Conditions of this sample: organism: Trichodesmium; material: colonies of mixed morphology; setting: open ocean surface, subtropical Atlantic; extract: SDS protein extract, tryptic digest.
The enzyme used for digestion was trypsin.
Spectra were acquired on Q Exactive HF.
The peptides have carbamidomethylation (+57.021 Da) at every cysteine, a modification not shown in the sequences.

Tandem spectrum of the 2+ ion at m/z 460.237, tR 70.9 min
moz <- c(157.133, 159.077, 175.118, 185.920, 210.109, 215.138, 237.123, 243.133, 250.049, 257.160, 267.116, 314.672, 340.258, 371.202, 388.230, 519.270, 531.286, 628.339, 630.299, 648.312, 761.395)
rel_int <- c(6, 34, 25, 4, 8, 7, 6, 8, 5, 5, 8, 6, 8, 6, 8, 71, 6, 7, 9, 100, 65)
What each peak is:
y1 +R	175.12
y3 +NV	388.23
y4 +M	519.27
y5 +E	648.31
y6 +L	761.40
b2 +SA	159.08
y2-NH3	257.16
y3-NH3	371.20
y5-H2O	630.30
int(LE-CO)	215.14
int(LE)	243.13
Proposed sequence: SALEMNVR
Probability correct: 80%
Also possible: SALELCAR (15%)
The evidence is split between these peptides.
Neutral mass: 918.459 Da